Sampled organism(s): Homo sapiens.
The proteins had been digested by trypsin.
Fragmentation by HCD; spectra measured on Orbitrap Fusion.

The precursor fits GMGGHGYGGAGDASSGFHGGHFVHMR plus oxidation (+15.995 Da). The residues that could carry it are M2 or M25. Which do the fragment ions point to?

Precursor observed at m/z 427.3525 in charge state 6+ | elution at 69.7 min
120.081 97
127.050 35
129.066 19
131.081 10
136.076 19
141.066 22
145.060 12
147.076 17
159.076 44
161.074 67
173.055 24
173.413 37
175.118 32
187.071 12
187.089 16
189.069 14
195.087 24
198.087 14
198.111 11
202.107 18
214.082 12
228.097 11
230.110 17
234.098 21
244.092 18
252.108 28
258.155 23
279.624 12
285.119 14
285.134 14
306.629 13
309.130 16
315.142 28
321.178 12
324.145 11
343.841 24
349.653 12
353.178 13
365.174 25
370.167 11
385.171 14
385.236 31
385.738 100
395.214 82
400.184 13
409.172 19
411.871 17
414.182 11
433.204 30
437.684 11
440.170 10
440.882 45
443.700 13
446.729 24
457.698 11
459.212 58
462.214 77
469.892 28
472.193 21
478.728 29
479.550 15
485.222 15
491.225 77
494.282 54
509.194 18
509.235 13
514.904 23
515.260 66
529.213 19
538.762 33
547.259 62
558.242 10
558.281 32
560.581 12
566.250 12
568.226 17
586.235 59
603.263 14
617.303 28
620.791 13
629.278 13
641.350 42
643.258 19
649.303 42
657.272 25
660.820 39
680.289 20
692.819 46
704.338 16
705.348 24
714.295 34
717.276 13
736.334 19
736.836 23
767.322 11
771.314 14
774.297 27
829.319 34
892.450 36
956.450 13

y3 at 459.212, y13^3+ at 491.225 and y9^2+ at 547.259 can be explained by M25 but not by M2. Site = M25; peptide = GMGGHGYGGAGDASSGFHGGHFVHM[+15.9949]R.

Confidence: near certain
Assignments: 175.12: y1, 459.21: y3, 230.11: y3^2+, 558.28: y4, 705.35: y5, 353.18: y5^2+, 956.45: y8, 478.73: y8^2+, 547.26: y9^2+, 365.17: y9^3+, 620.79: y10^2+, 649.30: y11^2+, 433.20: y11^3+, 692.82: y12^2+, 462.21: y12^3+, 736.33: y13^2+, 491.23: y13^3+, 514.90: y14^3+, 189.07: b2, 440.17: b5, 717.28: b8, 774.30: b9, 509.19: b12^2+, 258.16: y2-CH4SO, 395.21: y3-CH4SO, 198.11: y3-CH4SO^2+, 494.28: y4-CH4SO, 641.35: y5-CH4SO, 321.18: y5-CH4SO^2+, 892.45: y8-CH4SO, 446.73: y8-CH4SO^2+, 515.26: y9-CH4SO^2+, 617.30: y11-CH4SO^2+, 660.82: y12-CH4SO^2+, 704.34: y13-CH4SO^2+, 161.07: a2, 244.09: int AGD, 252.11: int GGH, 309.13: int GGHG, 120.08: imm F, 136.08: imm Y, 736.84: y13^2+ M+1